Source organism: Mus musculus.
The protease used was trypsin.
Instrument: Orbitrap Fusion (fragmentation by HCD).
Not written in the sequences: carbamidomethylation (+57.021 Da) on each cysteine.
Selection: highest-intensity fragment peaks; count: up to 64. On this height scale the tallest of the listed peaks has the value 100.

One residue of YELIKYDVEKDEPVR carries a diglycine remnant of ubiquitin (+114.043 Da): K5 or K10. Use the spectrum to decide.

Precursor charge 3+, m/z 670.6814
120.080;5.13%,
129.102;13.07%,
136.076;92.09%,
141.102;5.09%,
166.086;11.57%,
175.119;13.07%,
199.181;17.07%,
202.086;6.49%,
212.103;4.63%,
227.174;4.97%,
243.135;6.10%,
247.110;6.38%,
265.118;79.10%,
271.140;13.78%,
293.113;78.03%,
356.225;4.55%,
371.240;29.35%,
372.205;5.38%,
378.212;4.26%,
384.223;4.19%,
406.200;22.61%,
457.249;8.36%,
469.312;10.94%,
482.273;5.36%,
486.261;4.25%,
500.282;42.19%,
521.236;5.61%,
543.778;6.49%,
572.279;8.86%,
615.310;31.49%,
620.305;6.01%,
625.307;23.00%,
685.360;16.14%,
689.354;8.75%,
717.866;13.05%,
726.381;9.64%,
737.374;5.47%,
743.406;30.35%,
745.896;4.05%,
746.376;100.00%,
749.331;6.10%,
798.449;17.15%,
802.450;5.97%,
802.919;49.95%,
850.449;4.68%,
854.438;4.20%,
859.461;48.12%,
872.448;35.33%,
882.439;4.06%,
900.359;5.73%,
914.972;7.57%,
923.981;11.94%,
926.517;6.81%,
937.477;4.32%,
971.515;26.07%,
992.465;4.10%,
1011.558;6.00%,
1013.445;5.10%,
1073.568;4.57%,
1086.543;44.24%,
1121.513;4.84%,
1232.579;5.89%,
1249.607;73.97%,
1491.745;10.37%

K5 bears the modification, and the peptide is YELIK[+114.0429]YDVEKDEPVR. A fit to y7 at 872.448, y9 at 1086.543 and y10 at 1249.607 is obtained with K5 and not with K10.

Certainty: 90%
Identified fragments:
175.119,y1
371.240,y3
500.282,y4
615.310,y5
743.406,y6
372.205,y6++
872.448,y7
971.515,y8
486.261,y8++
1086.543,y9
543.778,y9++
1249.607,y10
625.307,y10++
1491.745,y11
746.376,y11++
802.919,y12++
859.461,y13++
923.981,y14++
293.113,b2
406.200,b3
482.273,y4-H2O
726.381,y6-NH3
854.438,y7-H2O
1232.579,y10-NH3
737.374,y11-H2O++
850.449,y13-H2O++
914.972,y14-H2O++
689.354,b10-H2O++
265.118,a2
199.181,internal-LI-CO
227.174,internal-LI
243.135,internal-EL
469.312,internal-LIK[+114.0429]
521.236,internal-K[+114.0429]YD
620.305,internal-K[+114.0429]YDV
136.076,immonium Y